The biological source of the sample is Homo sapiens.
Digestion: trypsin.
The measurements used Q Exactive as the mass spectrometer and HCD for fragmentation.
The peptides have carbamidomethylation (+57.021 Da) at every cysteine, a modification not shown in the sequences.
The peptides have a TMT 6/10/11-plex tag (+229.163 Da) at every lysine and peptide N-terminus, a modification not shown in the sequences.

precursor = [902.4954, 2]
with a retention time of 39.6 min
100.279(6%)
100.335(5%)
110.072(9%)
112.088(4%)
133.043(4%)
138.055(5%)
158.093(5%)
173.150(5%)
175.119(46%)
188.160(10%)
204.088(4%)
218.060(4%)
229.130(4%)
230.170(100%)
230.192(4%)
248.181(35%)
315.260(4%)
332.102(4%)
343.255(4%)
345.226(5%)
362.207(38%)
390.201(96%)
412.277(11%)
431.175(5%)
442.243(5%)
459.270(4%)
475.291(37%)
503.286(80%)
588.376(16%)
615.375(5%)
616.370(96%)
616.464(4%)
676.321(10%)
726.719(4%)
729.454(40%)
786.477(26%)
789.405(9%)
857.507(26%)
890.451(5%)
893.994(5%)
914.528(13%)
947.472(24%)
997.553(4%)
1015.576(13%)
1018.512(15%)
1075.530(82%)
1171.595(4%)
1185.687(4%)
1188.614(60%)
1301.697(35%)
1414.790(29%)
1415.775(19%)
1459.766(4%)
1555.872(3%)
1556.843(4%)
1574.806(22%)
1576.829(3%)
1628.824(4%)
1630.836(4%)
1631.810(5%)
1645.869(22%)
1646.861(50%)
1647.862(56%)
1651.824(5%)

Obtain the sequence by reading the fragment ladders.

Since the precursor at m/z 902.4954 has charge 2+, its neutral mass is 1802.976 Da.

From a start of water plus a proton (19.018), the y ions read from the C-terminal end:
y1 175.119: +156.101 = R
y3 345.226: +170.107 = tentatively A + V, or G + L/I, order unknown
y4 459.270: +114.044 = N
y6 676.321: +217.051 = tentatively C(+57.02) + G, order unknown
y7 789.405: +113.084 = L/I
y8 890.451: +101.046 = T
y9 947.472: +57.021 = G
y10 1018.512: +71.040 = A
y11 1075.530: +57.018 = G
y12 1188.614: +113.084 = L/I
y13 1301.697: +113.083 = L/I
y14 1414.790: +113.093 = L/I
What remains between the final y ion and the whole peptide (MH+)? 389.19 = C(+57.02) with the terminal +229.16

Series: b; read from: N-terminus; start: a proton (1.007):
b1 390.201: +389.194 = C(+57.02) with the terminal +229.16
b2 503.286: +113.085 = L/I
b3 616.370: +113.084 = L/I
b4 729.454: +113.084 = L/I
b5 786.477: +57.023 = G
b6 857.507: +71.030 = A
b7 914.528: +57.021 = G
b8 1015.576: +101.048 = T
b10 1185.687: +170.111 = tentatively A + V, or G + L/I, order unknown
b12 1459.766: +274.079 = tentatively C(+57.02) + N, order unknown
Taking water and the last b ion from MH+ leaves 326.21 = a gap, left open

Between the cleavages of b 1185.687 and y 676.321, by the precursor mass: 57.02 = G
Between the cleavages of b 1185.687 and y 459.270, by the precursor mass: 160.03 = C(+57.02)

Together the steps give CLLLGAGTLGCN(170.107 Da)R, with each open stretch written as its mass. I and L are not distinguished.

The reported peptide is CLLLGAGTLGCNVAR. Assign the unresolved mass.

- VA: calculated 170.106, observed 170.107
Its calculated mass is 1802.970 Da, and the precursor gives 1802.976.

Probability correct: 0.99
Matched peaks: R-17 immonium = 112.088, C(cam) immonium = 133.043, y1-17 = 158.093, y1 = 175.119, int(GC) = 218.060, y2-17 = 229.130, cleaved tag = 230.170, int(GCN) = 332.102, y3 = 345.226, a1 = 362.207, b1 = 390.201, y4-17 = 442.243, y4 = 459.270, a2 = 475.291, b2 = 503.286, a3 = 588.376, b3 = 616.370, y6 = 676.321, b4 = 729.454, b5 = 786.477, y7 = 789.405, b6 = 857.507, y8 = 890.451, b7 = 914.528, y9 = 947.472, b8 = 1015.576, y10 = 1018.512, y11 = 1075.530, y12-17 = 1171.595, b10 = 1185.687, y12 = 1188.614, y13 = 1301.697, y14 = 1414.790, b12 = 1459.766